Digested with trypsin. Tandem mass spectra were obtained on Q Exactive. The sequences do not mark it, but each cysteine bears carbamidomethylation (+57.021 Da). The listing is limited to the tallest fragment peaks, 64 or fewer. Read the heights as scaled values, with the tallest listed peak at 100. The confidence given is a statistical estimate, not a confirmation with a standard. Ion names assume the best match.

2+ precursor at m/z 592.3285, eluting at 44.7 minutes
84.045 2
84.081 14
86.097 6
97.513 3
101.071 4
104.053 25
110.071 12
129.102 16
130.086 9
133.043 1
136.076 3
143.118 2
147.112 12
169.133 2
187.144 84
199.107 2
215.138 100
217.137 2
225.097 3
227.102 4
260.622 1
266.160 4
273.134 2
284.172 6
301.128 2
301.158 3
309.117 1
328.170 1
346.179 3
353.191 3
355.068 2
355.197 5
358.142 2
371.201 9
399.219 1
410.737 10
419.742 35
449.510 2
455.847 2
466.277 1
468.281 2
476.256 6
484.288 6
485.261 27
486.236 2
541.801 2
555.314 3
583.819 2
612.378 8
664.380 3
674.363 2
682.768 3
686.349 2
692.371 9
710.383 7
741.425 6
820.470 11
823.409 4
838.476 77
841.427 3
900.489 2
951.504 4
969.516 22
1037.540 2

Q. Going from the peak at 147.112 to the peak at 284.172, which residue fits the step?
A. With a residue mass of 137.059, histidine (H) matches the gap of 137.060.

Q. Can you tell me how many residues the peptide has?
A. A total of 10 residues.

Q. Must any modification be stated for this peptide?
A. No reportable modification.

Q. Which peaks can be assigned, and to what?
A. b2 at 215.138, a2 at 187.144, y7 at 838.476, y7^2+ at 419.742, y8^2+ at 485.261, immonium M at 104.053, y8 at 969.516, y1-H2O at 129.102, immonium K-NH3 at 84.081, immonium H at 110.071, y1 at 147.112, y7-H2O at 820.470, y7-H2O^2+ at 410.737, y1-NH3 at 130.086, int(PEKLSH) at 692.371, y3 at 371.201, y5 at 612.378, y2 at 284.172, immonium L/I at 86.097, y6 at 741.425, y4 at 484.288, y8-H2O^2+ at 476.256, int(PEK) at 355.197, y8-H2O at 951.504, int(PE) at 227.102, y2-H2O at 266.160, int(PEKLS) at 555.314, b3 at 346.179, int(SH) at 225.097, y3-H2O at 353.191, int(MPE) at 358.142, int(PEKL) at 468.281, precursor-NH3^2+ at 583.819, b8 at 900.489, immonium E-H2O at 84.045, y9^2+ at 541.801, int(MPEK) at 486.236, int(PE-CO) at 199.107, b9 at 1037.540, y4-H2O at 466.277, b3-H2O at 328.170

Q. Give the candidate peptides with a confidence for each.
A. TLMPEKLSHK
Conf.: firm

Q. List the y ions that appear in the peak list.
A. y1, y2, y3, y4, y5, y6, y7, y8 and y9.

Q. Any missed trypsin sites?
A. Cleavage did not occur after K6; the total is 1.